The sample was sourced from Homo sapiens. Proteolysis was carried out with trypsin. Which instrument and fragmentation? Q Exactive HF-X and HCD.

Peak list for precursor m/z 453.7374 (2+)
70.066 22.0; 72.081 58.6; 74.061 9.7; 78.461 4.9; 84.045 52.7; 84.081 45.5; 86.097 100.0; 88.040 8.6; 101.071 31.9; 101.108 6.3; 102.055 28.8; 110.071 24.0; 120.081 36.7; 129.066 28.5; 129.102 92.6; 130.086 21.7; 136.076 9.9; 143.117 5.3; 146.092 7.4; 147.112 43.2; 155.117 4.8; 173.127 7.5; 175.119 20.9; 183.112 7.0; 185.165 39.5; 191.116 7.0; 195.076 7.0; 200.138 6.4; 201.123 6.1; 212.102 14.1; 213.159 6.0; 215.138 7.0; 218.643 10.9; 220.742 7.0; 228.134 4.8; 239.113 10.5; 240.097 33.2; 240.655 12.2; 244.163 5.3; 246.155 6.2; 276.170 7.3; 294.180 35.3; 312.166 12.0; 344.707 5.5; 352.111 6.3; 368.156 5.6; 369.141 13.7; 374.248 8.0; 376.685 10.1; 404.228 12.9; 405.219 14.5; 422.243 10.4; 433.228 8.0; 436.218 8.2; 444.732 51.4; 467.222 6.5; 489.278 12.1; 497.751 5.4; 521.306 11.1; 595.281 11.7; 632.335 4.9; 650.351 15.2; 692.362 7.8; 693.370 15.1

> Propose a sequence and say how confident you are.
QQEVQFK
ID confidence: almost certain

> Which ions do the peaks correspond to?
72.081 imm V | 84.045 imm E-18 | 84.081 imm K-17 | 101.071 a1 | 101.108 imm K | 102.055 imm E | 120.081 imm F | 129.102 y1-18 | 130.086 y1-17 | 147.112 y1 | 239.113 b2-18 | 240.097 b2-17 | 276.170 y2-18 | 294.180 y2 | 368.156 b3-18 | 369.141 b3-17 | 404.228 y3-18 | 422.243 y3 | 444.732 prec-18^2 | 467.222 b4-18 | 521.306 y4 | 595.281 b5-18 | 632.335 y5-18 | 650.351 y5